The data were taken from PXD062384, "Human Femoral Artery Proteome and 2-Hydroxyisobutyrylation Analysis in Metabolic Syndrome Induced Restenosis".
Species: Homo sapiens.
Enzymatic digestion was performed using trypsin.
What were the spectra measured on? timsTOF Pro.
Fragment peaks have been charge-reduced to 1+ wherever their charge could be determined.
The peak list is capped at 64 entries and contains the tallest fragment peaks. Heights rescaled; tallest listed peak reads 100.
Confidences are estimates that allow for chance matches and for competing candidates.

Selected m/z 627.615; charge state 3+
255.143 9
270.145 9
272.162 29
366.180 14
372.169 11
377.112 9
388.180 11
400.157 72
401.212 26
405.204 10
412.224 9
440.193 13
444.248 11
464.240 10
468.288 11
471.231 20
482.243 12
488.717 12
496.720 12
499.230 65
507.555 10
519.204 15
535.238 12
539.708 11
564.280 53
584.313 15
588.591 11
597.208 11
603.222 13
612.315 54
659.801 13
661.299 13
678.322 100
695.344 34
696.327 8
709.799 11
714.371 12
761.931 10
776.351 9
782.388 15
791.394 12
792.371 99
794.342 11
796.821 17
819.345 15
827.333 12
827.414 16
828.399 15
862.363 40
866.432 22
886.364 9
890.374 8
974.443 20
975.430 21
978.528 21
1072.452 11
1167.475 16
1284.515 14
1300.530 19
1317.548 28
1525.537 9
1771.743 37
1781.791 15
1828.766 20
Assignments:
255.143	y2-NH3
372.169	a3
377.112	internal NM(ox)N(deam)
400.157	b3
401.212	y3
405.204	b7-H2O(2+)
499.230	b4
519.204	y8-NH3(2+)
564.280	y4
612.315	b5
661.299	y5-NH3
678.322	y5
695.344	b6-H2O
792.371	y6
796.821	b13-NH3(2+)
827.414	b7
890.374	y7-NH3
974.443	b8
1072.452	b9-NH3
1300.530	b11-NH3
1317.548	b11
Best hit: FDHVITNM(ox)N(deam)NNYEPR (0.70); else FDHVITN(deam)M(ox)NNNYEPR (0.20)
Positional isomers that this scan does not fully resolve.
From protein: Complement C1q subcomponent subunit B (C1QB, P02746); Position in protein: 142-156; Protein's organism: Homo sapiens; Neutral mass: 1879.823 Da